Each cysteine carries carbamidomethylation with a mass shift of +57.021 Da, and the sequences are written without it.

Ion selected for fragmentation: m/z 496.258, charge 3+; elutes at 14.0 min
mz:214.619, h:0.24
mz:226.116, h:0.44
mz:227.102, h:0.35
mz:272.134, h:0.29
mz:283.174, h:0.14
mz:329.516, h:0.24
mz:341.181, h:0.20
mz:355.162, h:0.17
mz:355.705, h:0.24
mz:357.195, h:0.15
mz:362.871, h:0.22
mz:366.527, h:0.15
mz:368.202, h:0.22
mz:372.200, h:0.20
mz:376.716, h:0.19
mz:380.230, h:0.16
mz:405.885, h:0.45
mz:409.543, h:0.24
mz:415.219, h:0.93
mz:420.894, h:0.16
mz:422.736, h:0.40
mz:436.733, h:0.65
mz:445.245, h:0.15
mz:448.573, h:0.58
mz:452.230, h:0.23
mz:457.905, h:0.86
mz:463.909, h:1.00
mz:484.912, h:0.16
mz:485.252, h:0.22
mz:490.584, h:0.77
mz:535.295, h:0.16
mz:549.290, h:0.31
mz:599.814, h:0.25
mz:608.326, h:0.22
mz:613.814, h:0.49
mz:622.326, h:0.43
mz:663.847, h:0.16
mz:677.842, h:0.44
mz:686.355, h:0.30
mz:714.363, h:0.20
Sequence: RDRPARHPQEQP
Confidence: high
Molecular formula: C61H99N25O19
Intensity explained: 46%
Bond coverage: 6 of 11
Peak labels:
mz:214.619, h:0.24, assignment:b3++
mz:226.116, h:0.44, assignment:y2-H2O
mz:227.102, h:0.35, assignment:y2-NH3
mz:272.134, h:0.29, assignment:b2
mz:283.174, h:0.14, assignment:n/a
mz:329.516, h:0.24, assignment:n/a
mz:341.181, h:0.20, assignment:n/a
mz:355.162, h:0.17, assignment:y3-H2O
mz:355.705, h:0.24, assignment:n/a
mz:357.195, h:0.15, assignment:n/a
mz:362.871, h:0.22, assignment:n/a
mz:366.527, h:0.15, assignment:n/a
mz:368.202, h:0.22, assignment:b6-NH3++
mz:372.200, h:0.20, assignment:n/a
mz:376.716, h:0.19, assignment:b6++
mz:380.230, h:0.16, assignment:n/a
mz:405.885, h:0.45, assignment:n/a
mz:409.543, h:0.24, assignment:n/a
mz:415.219, h:0.93, assignment:n/a
mz:420.894, h:0.16, assignment:n/a
mz:422.736, h:0.40, assignment:n/a
mz:436.733, h:0.65, assignment:b7-NH3++
mz:445.245, h:0.15, assignment:b7++
mz:448.573, h:0.58, assignment:n/a
mz:452.230, h:0.23, assignment:n/a
mz:457.905, h:0.86, assignment:n/a
mz:463.909, h:1.00, assignment:n/a
mz:484.912, h:0.16, assignment:n/a
mz:485.252, h:0.22, assignment:b8-NH3++
mz:490.584, h:0.77, assignment:prec-NH3+++
mz:535.295, h:0.16, assignment:n/a
mz:549.290, h:0.31, assignment:b9-NH3++
mz:599.814, h:0.25, assignment:y10-NH3++
mz:608.326, h:0.22, assignment:y10++
mz:613.814, h:0.49, assignment:b10-NH3++
mz:622.326, h:0.43, assignment:b10++
mz:663.847, h:0.16, assignment:n/a
mz:677.842, h:0.44, assignment:b11-NH3++
mz:686.355, h:0.30, assignment:b11++
mz:714.363, h:0.20, assignment:n/a

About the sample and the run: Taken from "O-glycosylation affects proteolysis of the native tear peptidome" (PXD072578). The sample analysed here came from Homo sapiens. The sample: material: tear fluid; extract: endogenous peptides (10 kDa filtrate). These are peptides measured without any protease digest. Spectra from Orbitrap Eclipse, fragmentation method HCD.